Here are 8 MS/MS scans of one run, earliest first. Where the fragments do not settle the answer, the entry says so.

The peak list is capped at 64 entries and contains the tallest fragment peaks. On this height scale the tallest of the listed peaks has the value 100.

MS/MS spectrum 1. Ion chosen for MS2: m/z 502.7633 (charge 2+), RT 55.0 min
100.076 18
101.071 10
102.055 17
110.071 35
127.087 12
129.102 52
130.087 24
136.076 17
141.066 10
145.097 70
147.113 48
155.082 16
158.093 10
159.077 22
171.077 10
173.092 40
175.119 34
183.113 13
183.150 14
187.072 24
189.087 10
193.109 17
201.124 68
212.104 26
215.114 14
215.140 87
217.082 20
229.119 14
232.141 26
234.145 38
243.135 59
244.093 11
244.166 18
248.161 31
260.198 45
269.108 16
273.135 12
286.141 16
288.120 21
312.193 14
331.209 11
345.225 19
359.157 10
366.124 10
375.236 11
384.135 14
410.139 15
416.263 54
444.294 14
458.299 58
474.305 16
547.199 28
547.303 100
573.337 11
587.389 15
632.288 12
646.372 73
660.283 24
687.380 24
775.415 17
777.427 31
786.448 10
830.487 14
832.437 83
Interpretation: ATGEVMAIGR (0.99)
Mods: none; Precursor mass error: -0.0 ppm; Backbone bonds with an ion: 8 of 9; Precursor neutral mass: 1003.512 Da
Interpreted peaks:
100.076 18 n/a
101.071 10 n/a
102.055 17 Imm-E
110.071 35 n/a
127.087 12 n/a
129.102 52 n/a
130.087 24 n/a
136.076 17 n/a
141.066 10 n/a
145.097 70 a2
147.113 48 n/a
155.082 16 b2-H2O
158.093 10 y1-NH3
159.077 22 n/a
171.077 10 n/a
173.092 40 b2
175.119 34 y1
183.113 13 n/a
183.150 14 n/a
187.072 24 n/a
189.087 10 n/a
193.109 17 n/a
201.124 68 n/a
212.104 26 b3-H2O
215.114 14 y2-NH3
215.140 87 n/a
217.082 20 n/a
229.119 14 n/a
232.141 26 y2
234.145 38 n/a
243.135 59 n/a
244.093 11 n/a
244.166 18 n/a
248.161 31 n/a
260.198 45 n/a
269.108 16 n/a
273.135 12 n/a
286.141 16 internal-GEV
288.120 21 internal-TGE
312.193 14 n/a
331.209 11 n/a
345.225 19 y3
359.157 10 b4
366.124 10 n/a
375.236 11 n/a
384.135 14 n/a
410.139 15 n/a
416.263 54 y4
444.294 14 n/a
458.299 58 n/a
474.305 16 n/a
547.199 28 n/a
547.303 100 y5
573.337 11 n/a
587.389 15 n/a
632.288 12 n/a
646.372 73 y6
660.283 24 n/a
687.380 24 n/a
775.415 17 y7
777.427 31 n/a
786.448 10 n/a
830.487 14 n/a
832.437 83 y8

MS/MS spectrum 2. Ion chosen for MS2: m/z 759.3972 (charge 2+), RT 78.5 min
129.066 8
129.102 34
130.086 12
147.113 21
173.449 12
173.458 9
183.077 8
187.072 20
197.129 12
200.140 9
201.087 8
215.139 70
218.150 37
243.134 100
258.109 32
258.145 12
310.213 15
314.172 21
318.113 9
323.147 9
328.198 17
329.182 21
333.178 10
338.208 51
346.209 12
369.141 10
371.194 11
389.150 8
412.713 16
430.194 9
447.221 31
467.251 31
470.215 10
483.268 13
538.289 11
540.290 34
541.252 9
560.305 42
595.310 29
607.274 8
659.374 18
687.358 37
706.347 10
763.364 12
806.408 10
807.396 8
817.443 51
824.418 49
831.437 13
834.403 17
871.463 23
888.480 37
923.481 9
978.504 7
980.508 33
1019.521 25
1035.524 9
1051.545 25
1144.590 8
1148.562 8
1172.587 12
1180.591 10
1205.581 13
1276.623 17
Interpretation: (pyro)-QLLEAGVHFGHQAK (0.99)
Mods: cyclisation to pyroglutamate on the N-terminus; Precursor mass error: +0.8 ppm; Backbone bonds with an ion: 11 of 13; Precursor neutral mass: 1516.780 Da
Interpreted peaks:
129.066 8 internal-AG
129.102 34 y1-H2O
130.086 12 y1-NH3
147.113 21 y1
173.449 12 n/a
173.458 9 n/a
183.077 8 internal-EA-H2O
187.072 20 n/a
197.129 12 a2
200.140 9 y2-H2O
201.087 8 internal-EA
215.139 70 internal-LE-CO
218.150 37 y2
243.134 100 internal-LE
258.109 32 internal-EAG
258.145 12 n/a
310.213 15 a3
314.172 21 internal-LEA
318.113 9 n/a
323.147 9 internal-GHQ
328.198 17 y3-H2O
329.182 21 y3-NH3
333.178 10 n/a
338.208 51 b3
346.209 12 y3
369.141 10 n/a
371.194 11 internal-LEAG
389.150 8 n/a
412.713 16 y7++
430.194 9 n/a
447.221 31 n/a
467.251 31 b4
470.215 10 internal-FGHQ
483.268 13 y4
538.289 11 b5
540.290 34 y5
541.252 9 n/a
560.305 42 n/a
595.310 29 b6
607.274 8 n/a
659.374 18 n/a
687.358 37 y6
706.347 10 n/a
763.364 12 n/a
806.408 10 n/a
807.396 8 y7-NH3
817.443 51 n/a
824.418 49 y7
831.437 13 b8
834.403 17 n/a
871.463 23 n/a
888.480 37 n/a
923.481 9 y8
978.504 7 b9
980.508 33 y9
1019.521 25 n/a
1035.524 9 b10
1051.545 25 y10
1144.590 8 a11
1148.562 8 n/a
1172.587 12 b11
1180.591 10 y11
1205.581 13 n/a
1276.623 17 n/a

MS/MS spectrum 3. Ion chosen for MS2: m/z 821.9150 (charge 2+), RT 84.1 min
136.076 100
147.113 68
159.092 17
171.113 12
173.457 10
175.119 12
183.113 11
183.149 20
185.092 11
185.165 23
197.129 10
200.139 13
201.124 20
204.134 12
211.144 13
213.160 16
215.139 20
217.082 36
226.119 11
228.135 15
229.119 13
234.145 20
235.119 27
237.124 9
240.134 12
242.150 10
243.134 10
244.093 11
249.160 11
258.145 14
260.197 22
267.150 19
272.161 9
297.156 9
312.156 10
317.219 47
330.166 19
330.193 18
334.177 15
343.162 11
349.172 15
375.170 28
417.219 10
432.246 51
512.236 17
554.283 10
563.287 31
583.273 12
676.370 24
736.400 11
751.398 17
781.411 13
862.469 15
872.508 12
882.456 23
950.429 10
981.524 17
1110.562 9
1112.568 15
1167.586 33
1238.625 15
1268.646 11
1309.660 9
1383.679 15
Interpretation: GLYAAGEVTGGIHGANR (0.90)
Mods: none; Precursor mass error: -4.2 ppm; Backbone bonds with an ion: 11 of 16; Precursor neutral mass: 1641.815 Da
Interpreted peaks:
136.076 100 Imm-Y
147.113 68 n/a
159.092 17 n/a
171.113 12 b2
173.457 10 n/a
175.119 12 y1
183.113 11 n/a
183.149 20 n/a
185.092 11 n/a
185.165 23 n/a
197.129 10 n/a
200.139 13 n/a
201.124 20 n/a
204.134 12 n/a
211.144 13 n/a
213.160 16 n/a
215.139 20 n/a
217.082 36 n/a
226.119 11 n/a
228.135 15 internal-GGI
229.119 13 n/a
234.145 20 n/a
235.119 27 n/a
237.124 9 n/a
240.134 12 internal-VTG-H2O
242.150 10 n/a
243.134 10 n/a
244.093 11 n/a
249.160 11 n/a
258.145 14 internal-VTG
260.197 22 n/a
267.150 19 n/a
272.161 9 n/a
297.156 9 n/a
312.156 10 internal-EVT-H2O
317.219 47 n/a
330.166 19 internal-EVT
330.193 18 n/a
334.177 15 b3
343.162 11 n/a
349.172 15 n/a
375.170 28 n/a
417.219 10 y4
432.246 51 n/a
512.236 17 n/a
554.283 10 y5
563.287 31 n/a
583.273 12 n/a
676.370 24 n/a
736.400 11 n/a
751.398 17 n/a
781.411 13 y8
862.469 15 n/a
872.508 12 n/a
882.456 23 y9
950.429 10 n/a
981.524 17 y10
1110.562 9 y11
1112.568 15 n/a
1167.586 33 y12
1238.625 15 y13
1268.646 11 n/a
1309.660 9 y14
1383.679 15 n/a

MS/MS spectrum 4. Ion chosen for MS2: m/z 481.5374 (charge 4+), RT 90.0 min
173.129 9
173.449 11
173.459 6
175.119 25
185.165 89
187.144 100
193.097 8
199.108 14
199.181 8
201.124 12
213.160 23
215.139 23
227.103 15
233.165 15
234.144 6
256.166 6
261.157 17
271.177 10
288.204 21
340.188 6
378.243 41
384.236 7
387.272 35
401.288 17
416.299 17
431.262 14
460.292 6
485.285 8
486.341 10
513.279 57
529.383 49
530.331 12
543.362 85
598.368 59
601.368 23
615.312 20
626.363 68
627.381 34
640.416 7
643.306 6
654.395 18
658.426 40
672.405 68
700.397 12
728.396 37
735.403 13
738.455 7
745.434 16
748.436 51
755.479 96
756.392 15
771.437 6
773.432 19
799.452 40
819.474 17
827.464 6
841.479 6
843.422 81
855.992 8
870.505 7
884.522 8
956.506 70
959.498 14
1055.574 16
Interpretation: IVISLREEIDPELIRK (0.90)
Mods: none; Precursor mass error: +0.2 ppm; Backbone bonds with an ion: 7 of 15; Precursor neutral mass: 1922.120 Da
Interpreted peaks:
173.129 9 n/a
173.449 11 n/a
173.459 6 n/a
175.119 25 n/a
185.165 89 a2
187.144 100 n/a
193.097 8 n/a
199.108 14 n/a
199.181 8 n/a
201.124 12 n/a
213.160 23 b2
215.139 23 n/a
227.103 15 n/a
233.165 15 n/a
234.144 6 n/a
256.166 6 n/a
261.157 17 n/a
271.177 10 n/a
288.204 21 n/a
340.188 6 internal-PEL
378.243 41 y6++
384.236 7 n/a
387.272 35 n/a
401.288 17 n/a
416.299 17 y3
431.262 14 n/a
460.292 6 n/a
485.285 8 n/a
486.341 10 n/a
513.279 57 n/a
529.383 49 y4
530.331 12 n/a
543.362 85 n/a
598.368 59 n/a
601.368 23 n/a
615.312 20 n/a
626.363 68 n/a
627.381 34 n/a
640.416 7 y5-H2O
643.306 6 n/a
654.395 18 n/a
658.426 40 y5
672.405 68 n/a
700.397 12 n/a
728.396 37 n/a
735.403 13 n/a
738.455 7 y6-NH3
745.434 16 n/a
748.436 51 n/a
755.479 96 y6
756.392 15 n/a
771.437 6 n/a
773.432 19 n/a
799.452 40 y13++
819.474 17 n/a
827.464 6 n/a
841.479 6 n/a
843.422 81 n/a
855.992 8 y14++
870.505 7 y7
884.522 8 n/a
956.506 70 n/a
959.498 14 n/a
1055.574 16 n/a
Another precursor seems to contribute: ERVQLFEGVVIR (3+), giving y1 = 175.12; y2 = 288.20; y3 = 387.27; y4 = 486.34; b4 = 513.28; y5 = 543.36; b5 = 626.36; y6 = 672.41; b6 = 773.43; y7 = 819.47; b8 = 959.50

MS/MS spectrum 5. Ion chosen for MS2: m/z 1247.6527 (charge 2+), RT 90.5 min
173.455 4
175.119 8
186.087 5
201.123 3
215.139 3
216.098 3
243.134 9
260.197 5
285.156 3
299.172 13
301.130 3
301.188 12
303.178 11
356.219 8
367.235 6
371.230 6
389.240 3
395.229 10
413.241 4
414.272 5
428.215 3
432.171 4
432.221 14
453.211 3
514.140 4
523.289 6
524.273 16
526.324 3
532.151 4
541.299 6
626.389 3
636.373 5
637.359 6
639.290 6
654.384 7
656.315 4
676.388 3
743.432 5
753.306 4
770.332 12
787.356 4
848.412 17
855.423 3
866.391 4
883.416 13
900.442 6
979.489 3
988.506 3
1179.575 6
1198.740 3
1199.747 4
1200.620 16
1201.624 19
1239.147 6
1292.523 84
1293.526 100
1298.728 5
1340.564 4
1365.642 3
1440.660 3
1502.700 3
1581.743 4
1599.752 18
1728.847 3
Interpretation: QGILELIKPHADSGETESSIELK (0.99)
Mods: none; Precursor mass error: -2.2 ppm; Backbone bonds with an ion: 11 of 22; Precursor neutral mass: 2493.291 Da
Interpreted peaks:
173.455 4 n/a
175.119 8 n/a
186.087 5 b2
201.123 3 n/a
215.139 3 n/a
216.098 3 n/a
243.134 9 n/a
260.197 5 y2
285.156 3 n/a
299.172 13 b3
301.130 3 n/a
301.188 12 n/a
303.178 11 n/a
356.219 8 internal-ILE
367.235 6 n/a
371.230 6 y3-H2O
389.240 3 y3
395.229 10 b4-NH3
413.241 4 internal-GILE
414.272 5 n/a
428.215 3 n/a
432.171 4 n/a
432.221 14 n/a
453.211 3 n/a
514.140 4 n/a
523.289 6 b5-H2O
524.273 16 b5-NH3
526.324 3 n/a
532.151 4 n/a
541.299 6 b5
626.389 3 a6
636.373 5 b6-H2O
637.359 6 b6-NH3
639.290 6 y12-NH3++
654.384 7 b6
656.315 4 n/a
676.388 3 y6
743.432 5 n/a
753.306 4 n/a
770.332 12 n/a
787.356 4 n/a
848.412 17 n/a
855.423 3 y16-H2O++
866.391 4 n/a
883.416 13 n/a
900.442 6 n/a
979.489 3 n/a
988.506 3 n/a
1179.575 6 y11
1198.740 3 n/a
1199.747 4 n/a
1200.620 16 n/a
1201.624 19 n/a
1239.147 6 prec-NH3++
1292.523 84 n/a
1293.526 100 n/a
1298.728 5 n/a
1340.564 4 n/a
1365.642 3 y13
1440.660 3 n/a
1502.700 3 y14
1581.743 4 y15-H2O
1599.752 18 y15
1728.847 3 n/a

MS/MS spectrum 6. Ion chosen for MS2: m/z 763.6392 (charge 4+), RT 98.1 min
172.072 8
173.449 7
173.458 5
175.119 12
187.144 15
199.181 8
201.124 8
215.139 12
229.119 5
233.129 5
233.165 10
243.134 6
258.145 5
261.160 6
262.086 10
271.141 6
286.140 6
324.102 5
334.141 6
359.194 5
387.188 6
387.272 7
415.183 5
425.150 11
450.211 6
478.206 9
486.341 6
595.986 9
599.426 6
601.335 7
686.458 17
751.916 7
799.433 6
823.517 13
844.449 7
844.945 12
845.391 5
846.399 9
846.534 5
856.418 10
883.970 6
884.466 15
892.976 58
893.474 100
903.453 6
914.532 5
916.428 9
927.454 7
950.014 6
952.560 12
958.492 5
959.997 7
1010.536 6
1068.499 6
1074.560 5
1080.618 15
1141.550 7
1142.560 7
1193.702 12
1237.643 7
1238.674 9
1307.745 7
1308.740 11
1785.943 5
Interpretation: ILQMHANNREEIEHVYC(cam)GDIAAAVGLK (0.60); something unlisted (0.40)
Precursor neutral mass: 3050.528 Da
Interpreted peaks:
172.072 8 n/a
173.449 7 n/a
173.458 5 n/a
175.119 12 n/a
187.144 15 n/a
199.181 8 a2
201.124 8 n/a
215.139 12 n/a
229.119 5 n/a
233.129 5 n/a
233.165 10 n/a
243.134 6 n/a
258.145 5 n/a
261.160 6 n/a
262.086 10 n/a
271.141 6 n/a
286.140 6 n/a
324.102 5 n/a
334.141 6 n/a
359.194 5 n/a
387.188 6 n/a
387.272 7 n/a
415.183 5 n/a
425.150 11 n/a
450.211 6 n/a
478.206 9 n/a
486.341 6 n/a
595.986 9 n/a
599.426 6 n/a
601.335 7 n/a
686.458 17 n/a
751.916 7 n/a
799.433 6 n/a
823.517 13 n/a
844.449 7 n/a
844.945 12 n/a
845.391 5 n/a
846.399 9 n/a
846.534 5 n/a
856.418 10 n/a
883.970 6 n/a
884.466 15 n/a
892.976 58 n/a
893.474 100 n/a
903.453 6 n/a
914.532 5 y10
916.428 9 n/a
927.454 7 n/a
950.014 6 n/a
952.560 12 n/a
958.492 5 n/a
959.997 7 n/a
1010.536 6 n/a
1068.499 6 n/a
1074.560 5 y11
1080.618 15 n/a
1141.550 7 n/a
1142.560 7 n/a
1193.702 12 n/a
1237.643 7 y12
1238.674 9 n/a
1307.745 7 n/a
1308.740 11 n/a
1785.943 5 n/a

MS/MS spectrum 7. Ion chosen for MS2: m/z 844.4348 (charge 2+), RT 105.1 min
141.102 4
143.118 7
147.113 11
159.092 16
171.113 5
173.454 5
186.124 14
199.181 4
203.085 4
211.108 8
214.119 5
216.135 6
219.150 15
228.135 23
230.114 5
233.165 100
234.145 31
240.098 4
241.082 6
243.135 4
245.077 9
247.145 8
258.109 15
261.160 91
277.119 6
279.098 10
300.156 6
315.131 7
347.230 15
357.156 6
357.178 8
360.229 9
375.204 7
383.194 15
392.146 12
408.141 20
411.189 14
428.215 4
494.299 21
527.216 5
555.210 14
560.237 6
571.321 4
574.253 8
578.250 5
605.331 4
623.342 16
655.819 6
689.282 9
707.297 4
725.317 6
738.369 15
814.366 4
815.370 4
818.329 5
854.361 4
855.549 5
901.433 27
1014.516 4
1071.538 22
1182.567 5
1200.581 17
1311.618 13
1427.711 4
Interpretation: IFVQEGIYDEFISK (0.99)
Mods: none; Precursor mass error: +2.7 ppm; Backbone bonds with an ion: 12 of 13; Precursor neutral mass: 1686.855 Da
Interpreted peaks:
141.102 4 n/a
143.118 7 internal-GI-CO
147.113 11 y1
159.092 16 n/a
171.113 5 internal-GI
173.454 5 n/a
186.124 14 n/a
199.181 4 n/a
203.085 4 n/a
211.108 8 n/a
214.119 5 n/a
216.135 6 y2-H2O
219.150 15 internal-FV-CO
228.135 23 internal-VQ
230.114 5 internal-QE-CO
233.165 100 a2
234.145 31 y2
240.098 4 internal-QE-H2O
241.082 6 n/a
243.135 4 n/a
245.077 9 internal-DE
247.145 8 internal-FV
258.109 15 internal-QE
261.160 91 b2
277.119 6 internal-EF
279.098 10 internal-YD
300.156 6 internal-EGI
315.131 7 internal-QEG
347.230 15 y3
357.156 6 n/a
357.178 8 internal-VQE
360.229 9 b3
375.204 7 internal-FVQ
383.194 15 n/a
392.146 12 internal-DEF
408.141 20 internal-YDE
411.189 14 n/a
428.215 4 internal-QEGI
494.299 21 y4
527.216 5 n/a
555.210 14 internal-YDEF
560.237 6 n/a
571.321 4 n/a
574.253 8 n/a
578.250 5 n/a
605.331 4 y5-H2O
623.342 16 y5
655.819 6 y11-H2O++
689.282 9 n/a
707.297 4 n/a
725.317 6 n/a
738.369 15 y6
814.366 4 n/a
815.370 4 n/a
818.329 5 n/a
854.361 4 n/a
855.549 5 n/a
901.433 27 y7
1014.516 4 y8
1071.538 22 y9
1182.567 5 y10-H2O
1200.581 17 y10
1311.618 13 y11-NH3
1427.711 4 y12

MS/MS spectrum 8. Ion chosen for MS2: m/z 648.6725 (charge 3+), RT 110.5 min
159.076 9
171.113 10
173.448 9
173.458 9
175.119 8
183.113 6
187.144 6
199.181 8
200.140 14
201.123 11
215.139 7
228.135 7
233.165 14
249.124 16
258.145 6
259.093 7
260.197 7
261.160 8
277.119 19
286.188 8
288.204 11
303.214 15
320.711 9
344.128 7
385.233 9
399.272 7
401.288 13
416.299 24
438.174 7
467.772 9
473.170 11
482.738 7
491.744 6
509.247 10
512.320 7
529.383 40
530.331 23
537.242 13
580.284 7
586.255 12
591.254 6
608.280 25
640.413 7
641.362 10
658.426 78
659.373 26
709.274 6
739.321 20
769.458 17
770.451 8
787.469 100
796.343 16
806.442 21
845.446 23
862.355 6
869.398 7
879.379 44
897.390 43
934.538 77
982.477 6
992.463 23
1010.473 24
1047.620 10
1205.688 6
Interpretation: GLDNHAMGTLFEEIIRK (0.99)
Mods: none; Precursor mass error: +1.1 ppm; Backbone bonds with an ion: 12 of 16; Precursor neutral mass: 1942.996 Da
Interpreted peaks:
159.076 9 internal-GT
171.113 10 b2
173.448 9 n/a
173.458 9 n/a
175.119 8 n/a
183.113 6 n/a
187.144 6 internal-TL-CO
199.181 8 n/a
200.140 14 y3-NH3++
201.123 11 n/a
215.139 7 internal-TL
228.135 7 n/a
233.165 14 internal-LF-CO
249.124 16 internal-FE-CO
258.145 6 a3
259.093 7 internal-EE
260.197 7 n/a
261.160 8 internal-LF
277.119 19 internal-FE
286.188 8 y2-NH3
288.204 11 n/a
303.214 15 y2
320.711 9 y5-H2O++
344.128 7 n/a
385.233 9 y6-H2O++
399.272 7 y3-NH3
401.288 13 n/a
416.299 24 y3
438.174 7 internal-DNHA
467.772 9 y7++
473.170 11 n/a
482.738 7 n/a
491.744 6 n/a
509.247 10 a5
512.320 7 internal-EIIR
529.383 40 y4
530.331 23 n/a
537.242 13 b5
580.284 7 a6
586.255 12 n/a
591.254 6 b6-NH3
608.280 25 b6
640.413 7 y5-H2O
641.362 10 n/a
658.426 78 y5
659.373 26 n/a
709.274 6 n/a
739.321 20 b7
769.458 17 y6-H2O
770.451 8 n/a
787.469 100 y6
796.343 16 b8
806.442 21 n/a
845.446 23 n/a
862.355 6 n/a
869.398 7 a9
879.379 44 b9-H2O
897.390 43 b9
934.538 77 y7
982.477 6 a10
992.463 23 b10-H2O
1010.473 24 b10
1047.620 10 y8
1205.688 6 y10

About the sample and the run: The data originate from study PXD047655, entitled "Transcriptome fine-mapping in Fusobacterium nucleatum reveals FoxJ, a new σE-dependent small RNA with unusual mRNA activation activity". In terms of species, the sample is from Fusobacterium nucleatum subsp. nucleatum ATCC 23726. Conditions of this sample: strain: ATCC 23726; material: cells; genome: NZ_CP028109.1. Enzyme: trypsin. The peptide ions were fragmented by HCD; the mass spectrometer was Orbitrap Fusion.